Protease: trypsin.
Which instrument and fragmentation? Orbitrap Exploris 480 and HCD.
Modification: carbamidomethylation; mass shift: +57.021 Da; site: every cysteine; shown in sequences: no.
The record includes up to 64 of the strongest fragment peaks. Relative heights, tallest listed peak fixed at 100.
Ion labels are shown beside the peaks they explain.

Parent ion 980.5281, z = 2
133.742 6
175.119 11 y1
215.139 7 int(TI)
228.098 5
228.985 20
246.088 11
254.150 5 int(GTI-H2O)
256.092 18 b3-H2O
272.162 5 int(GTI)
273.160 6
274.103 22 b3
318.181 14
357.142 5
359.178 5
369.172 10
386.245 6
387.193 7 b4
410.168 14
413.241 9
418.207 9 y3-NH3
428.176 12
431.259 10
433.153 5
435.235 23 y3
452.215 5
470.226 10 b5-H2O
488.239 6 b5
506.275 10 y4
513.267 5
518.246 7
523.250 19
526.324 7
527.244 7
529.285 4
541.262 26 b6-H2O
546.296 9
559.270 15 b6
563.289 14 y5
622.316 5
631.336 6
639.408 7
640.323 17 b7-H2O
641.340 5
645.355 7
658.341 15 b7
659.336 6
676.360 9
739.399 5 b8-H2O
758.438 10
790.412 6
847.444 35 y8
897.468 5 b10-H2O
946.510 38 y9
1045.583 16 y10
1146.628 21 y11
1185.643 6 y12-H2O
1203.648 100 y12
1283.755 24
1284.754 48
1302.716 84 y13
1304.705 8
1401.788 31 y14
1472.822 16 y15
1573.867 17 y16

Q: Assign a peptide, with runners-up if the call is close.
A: DGTITAVVGTVVGNLGAPYR (99%)
Probably co-isolated: FGIMNIPTTLILVDGQVK [z=2] - b3 at 318.18, y4 at 431.26, y6 at 645.36, y7 at 758.44, y12 at 1283.76